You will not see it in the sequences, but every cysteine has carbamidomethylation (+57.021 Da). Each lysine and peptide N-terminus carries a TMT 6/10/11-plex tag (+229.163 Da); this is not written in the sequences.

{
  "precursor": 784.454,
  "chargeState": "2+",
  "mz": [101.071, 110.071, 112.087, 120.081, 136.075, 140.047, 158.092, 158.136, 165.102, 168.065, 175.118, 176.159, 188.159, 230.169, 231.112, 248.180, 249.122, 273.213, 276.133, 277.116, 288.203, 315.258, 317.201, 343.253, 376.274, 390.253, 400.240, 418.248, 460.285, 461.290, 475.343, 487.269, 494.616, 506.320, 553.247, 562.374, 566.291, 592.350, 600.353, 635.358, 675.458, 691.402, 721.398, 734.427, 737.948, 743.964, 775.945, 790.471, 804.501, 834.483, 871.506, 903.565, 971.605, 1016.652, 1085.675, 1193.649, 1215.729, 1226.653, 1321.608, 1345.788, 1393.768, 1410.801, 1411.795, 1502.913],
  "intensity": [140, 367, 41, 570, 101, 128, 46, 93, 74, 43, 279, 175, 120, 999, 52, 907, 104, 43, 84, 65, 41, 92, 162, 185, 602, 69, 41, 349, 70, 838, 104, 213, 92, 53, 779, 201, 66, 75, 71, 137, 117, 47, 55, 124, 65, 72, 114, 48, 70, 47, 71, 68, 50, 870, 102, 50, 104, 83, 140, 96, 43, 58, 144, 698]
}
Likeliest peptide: LYEVIETDK (prob. 90%)
PTMs: only the fixed ones
Explained intensity: 22%
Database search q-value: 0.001
Fragment assignments: 376.274 is y1 | 592.350 is y3 | 721.398 is y4 | 834.483 is y5 | 343.253 is b1 | 506.320 is b2 | 635.358 is b3 | 734.427 is b4 | 315.258 is a1 | 775.945 is precursor-17^2 | 136.075 is Imm-Y | 230.169 is whole tag

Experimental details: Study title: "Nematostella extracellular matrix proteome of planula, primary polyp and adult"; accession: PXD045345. The sample material stems from Nematostella vectensis. The sample: material: decellularized mesoglea (extracellular matrix). Proteins were proteolysed with trypsin. MS used: Q Exactive.